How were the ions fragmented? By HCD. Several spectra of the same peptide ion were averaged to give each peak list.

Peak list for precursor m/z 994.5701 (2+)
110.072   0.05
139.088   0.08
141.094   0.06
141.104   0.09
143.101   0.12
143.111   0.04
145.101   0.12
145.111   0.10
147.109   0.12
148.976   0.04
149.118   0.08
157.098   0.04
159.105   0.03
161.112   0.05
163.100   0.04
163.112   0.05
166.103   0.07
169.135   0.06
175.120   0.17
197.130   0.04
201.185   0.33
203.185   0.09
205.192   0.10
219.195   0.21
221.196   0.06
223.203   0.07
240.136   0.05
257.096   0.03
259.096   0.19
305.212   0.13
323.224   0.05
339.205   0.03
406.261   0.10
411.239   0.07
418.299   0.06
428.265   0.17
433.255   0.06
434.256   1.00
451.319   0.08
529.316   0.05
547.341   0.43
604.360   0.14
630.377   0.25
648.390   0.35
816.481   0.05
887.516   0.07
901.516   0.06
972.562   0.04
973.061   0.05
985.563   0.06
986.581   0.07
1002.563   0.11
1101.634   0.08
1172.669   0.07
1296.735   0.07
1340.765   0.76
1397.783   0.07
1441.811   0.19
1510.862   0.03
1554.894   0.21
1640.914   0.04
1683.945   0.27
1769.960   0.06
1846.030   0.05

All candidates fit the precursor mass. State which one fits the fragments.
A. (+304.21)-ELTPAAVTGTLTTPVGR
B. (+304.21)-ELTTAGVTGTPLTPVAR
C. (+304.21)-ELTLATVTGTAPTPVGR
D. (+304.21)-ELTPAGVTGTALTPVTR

A
Number of matched b and y ions: 16 for A, 7 for B, 9 for C and 10 for D.

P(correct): 99%
Annotated peaks: [(434.256, "b_1"), (1340.765, "y_14"), (547.341, "b_2"), (648.390, "b_3"), (1554.894, "y_16"), (1441.811, "y_15"), (175.120, "y_1"), (428.265, "y_4"), (305.212, "intact tag"), (1002.563, "y_10"), (406.261, "a_1"), (1101.634, "y_11"), (986.581, "b_7"), (411.239, "y_4-NH3"), (1172.669, "y_12"), (887.516, "b_6"), (901.516, "y_9"), (985.563, "prec-H2O++"), (169.135, "int. PV-CO"), (240.136, "int. PAA"), (529.316, "y_5"), (816.481, "b_5"), (157.098, "int. VG"), (197.130, "int. PV"), (339.205, "int. PAAV")]